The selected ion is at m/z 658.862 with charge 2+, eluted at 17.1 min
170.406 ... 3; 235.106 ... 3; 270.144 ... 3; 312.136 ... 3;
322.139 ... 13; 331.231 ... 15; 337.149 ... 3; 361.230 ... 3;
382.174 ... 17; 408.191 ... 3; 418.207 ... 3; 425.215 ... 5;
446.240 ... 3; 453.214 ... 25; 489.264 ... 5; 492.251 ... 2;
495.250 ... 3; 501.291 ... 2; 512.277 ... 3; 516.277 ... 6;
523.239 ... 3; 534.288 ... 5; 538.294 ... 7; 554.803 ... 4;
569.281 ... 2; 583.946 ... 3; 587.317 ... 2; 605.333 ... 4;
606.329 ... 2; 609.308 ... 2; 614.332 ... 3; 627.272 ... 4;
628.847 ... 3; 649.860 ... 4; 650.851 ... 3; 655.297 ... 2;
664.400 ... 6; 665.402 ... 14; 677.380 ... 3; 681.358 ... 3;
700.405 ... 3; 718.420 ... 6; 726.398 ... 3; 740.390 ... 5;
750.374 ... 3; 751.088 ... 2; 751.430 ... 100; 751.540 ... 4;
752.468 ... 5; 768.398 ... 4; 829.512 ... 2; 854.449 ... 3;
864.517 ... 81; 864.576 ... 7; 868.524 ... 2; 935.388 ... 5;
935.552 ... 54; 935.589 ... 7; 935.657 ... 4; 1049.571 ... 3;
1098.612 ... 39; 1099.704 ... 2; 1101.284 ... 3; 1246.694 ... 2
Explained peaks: [(235.106, "internal-YA"), (322.139, "internal-SSF"), (331.231, "y3"), (382.174, "b3"), (425.215, "a4"), (453.214, "b4"), (649.860, "parent-H2O(2+)"), (664.400, "y6"), (751.430, "y7"), (864.517, "y8"), (935.552, "y9"), (1098.612, "y10")]
Leading candidate: AFYAISSFVIAK (prob. 0.99)
Mods: none
Intensity explained: 65%
Bonds covered: 6 of 11
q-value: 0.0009
Neutral mass: 1315.709 Da
Termini: one end was not made by the enzyme
Order not shown by the fragments: A1-F2, S7-V9, I10-K12

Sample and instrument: Enzyme: trypsin. Acquired on timsTOF Pro with CID.